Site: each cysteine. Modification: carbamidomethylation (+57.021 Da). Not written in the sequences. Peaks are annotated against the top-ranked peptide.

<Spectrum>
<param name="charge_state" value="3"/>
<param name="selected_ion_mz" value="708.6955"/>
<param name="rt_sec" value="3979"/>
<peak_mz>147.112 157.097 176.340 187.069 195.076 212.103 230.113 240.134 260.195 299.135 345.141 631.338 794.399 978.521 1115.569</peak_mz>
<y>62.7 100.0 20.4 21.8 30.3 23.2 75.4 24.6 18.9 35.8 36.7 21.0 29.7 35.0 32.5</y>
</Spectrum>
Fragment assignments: 147.112 [y1], 260.195 [y2], 631.338 [y6], 794.399 [y7], 978.521 [y9], 1115.569 [y10], 157.097 [b2], 240.134 [b3-H2O], 187.069 [internal GE], 212.103 [internal NP], 230.113 [internal TQ], 299.135 [internal PSN], 345.141 [internal TQD]
Best candidate: GVTQDPSNPIHALYGENALK
Estimated probability: 90%
Next best: none found
Modifications: none
Error: -0.0 ppm
Share of listed intensity explained: 91%
Cleavages seen: 7 of 19
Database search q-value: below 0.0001
Precursor neutral mass: 2123.065 Da

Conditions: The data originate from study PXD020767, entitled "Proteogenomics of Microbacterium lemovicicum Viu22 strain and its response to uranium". Source species: Microbacterium sp. LEw-1055. Sample conditions: strain: Viu22. Digestion enzyme: trypsin. Instrument of acquisition: Q Exactive HF.